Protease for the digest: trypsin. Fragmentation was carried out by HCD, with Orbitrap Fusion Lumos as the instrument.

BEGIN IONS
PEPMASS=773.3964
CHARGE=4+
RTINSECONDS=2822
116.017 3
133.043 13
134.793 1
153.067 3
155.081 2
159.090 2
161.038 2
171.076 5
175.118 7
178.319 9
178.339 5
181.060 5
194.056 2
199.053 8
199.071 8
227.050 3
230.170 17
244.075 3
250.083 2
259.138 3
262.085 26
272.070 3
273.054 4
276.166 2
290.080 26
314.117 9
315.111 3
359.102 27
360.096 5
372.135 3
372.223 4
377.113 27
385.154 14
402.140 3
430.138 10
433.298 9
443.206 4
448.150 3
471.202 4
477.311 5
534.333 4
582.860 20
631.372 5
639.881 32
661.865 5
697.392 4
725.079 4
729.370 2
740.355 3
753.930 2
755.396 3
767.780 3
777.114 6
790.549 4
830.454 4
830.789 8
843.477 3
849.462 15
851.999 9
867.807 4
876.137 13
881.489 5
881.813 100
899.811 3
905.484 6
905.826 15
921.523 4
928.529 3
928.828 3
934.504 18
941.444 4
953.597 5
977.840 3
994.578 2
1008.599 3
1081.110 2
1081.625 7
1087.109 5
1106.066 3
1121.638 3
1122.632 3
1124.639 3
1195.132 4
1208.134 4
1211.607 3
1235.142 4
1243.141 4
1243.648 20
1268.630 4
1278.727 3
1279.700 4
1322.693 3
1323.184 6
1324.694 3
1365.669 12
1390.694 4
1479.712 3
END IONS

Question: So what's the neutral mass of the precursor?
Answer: By the relation M = (m/z − 1.00728) × 4, M is 3089.556 Da.

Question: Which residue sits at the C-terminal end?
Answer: Lysine (K)

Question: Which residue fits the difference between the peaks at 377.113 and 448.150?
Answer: Between the peaks lies a gap of 71.037, matching alanine (A), for which the residue mass is 71.037.

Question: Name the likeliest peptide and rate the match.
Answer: C[Carbamidomethyl]ESAPGC[Carbamidomethyl]GVWQRPVIDNPNYK[TMT6plex]GK[TMT6plex] [confident, 99%]

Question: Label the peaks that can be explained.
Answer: y2+ at 433.298, y3+ at 790.549, y4++ at 477.311, y5++ at 534.333, y6++ at 582.860, y7++ at 639.881, y8++ at 697.392, y9++ at 753.930, y11++ at 851.999, y14++ at 1087.109, y14+++ at 725.079, y16+++ at 777.114, y17+++ at 830.454, y18+++ at 849.462, y19+++ at 881.813, y20+++ at 905.484, y21+++ at 934.504, b2+ at 290.080, b3+ at 377.113, b4+ at 448.150, y7-NH3++ at 631.372, y11-NH3++ at 843.477, y12-NH3++ at 921.523, b2-H2O+ at 272.070, b3-H2O+ at 359.102, b4-H2O+ at 430.138, a1+ at 133.043, a2+ at 262.085, internal-PG at 155.081, internal-PGC[Carbamidomethyl] at 315.111, internal-PGC[Carbamidomethyl]G at 372.135, internal-PGC[Carbamidomethyl]GV at 471.202, immonium W at 159.090, cleaved tag at 230.170, y17+++ isotope at 830.789, y20+++ isotope at 905.826

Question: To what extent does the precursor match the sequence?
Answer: The calculated m/z equals 773.3968; accordingly, the error equals -0.5 ppm.